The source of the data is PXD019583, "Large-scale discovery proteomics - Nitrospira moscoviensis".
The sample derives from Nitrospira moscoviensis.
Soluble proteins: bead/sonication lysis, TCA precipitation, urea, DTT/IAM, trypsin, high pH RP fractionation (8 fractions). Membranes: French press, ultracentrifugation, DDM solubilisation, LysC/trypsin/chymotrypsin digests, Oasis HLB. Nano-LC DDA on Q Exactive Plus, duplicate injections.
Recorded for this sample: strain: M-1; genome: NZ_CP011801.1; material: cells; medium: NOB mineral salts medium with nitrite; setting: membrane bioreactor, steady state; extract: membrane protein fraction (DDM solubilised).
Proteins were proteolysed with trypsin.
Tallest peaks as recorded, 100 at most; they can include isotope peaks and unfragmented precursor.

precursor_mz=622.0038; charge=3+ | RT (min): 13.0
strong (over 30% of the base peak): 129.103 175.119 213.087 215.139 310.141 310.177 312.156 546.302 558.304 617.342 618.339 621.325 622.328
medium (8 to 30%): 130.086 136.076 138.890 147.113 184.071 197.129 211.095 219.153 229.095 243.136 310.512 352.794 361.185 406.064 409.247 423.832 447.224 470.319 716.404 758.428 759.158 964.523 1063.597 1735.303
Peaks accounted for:
175.119,y1 +R
361.185,y3 +GE
546.302,y5 +GK
617.342,y6 +A
716.404,y7 +V
964.523,y9 +TF
1063.597,y10 +V
243.136,b2 +EL
215.139,a2
Candidate: ELTNSQKVTFVAGKGER
Conf.: very strong, 99%
PTMs: none; Chemical formula: C80H134N24O27; Monoisotopic mass: 1862.9850 Da; Share of listed intensity explained: 29%; Cleavages seen: 8 of 16; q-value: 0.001; Organism: Nitrospira moscoviensis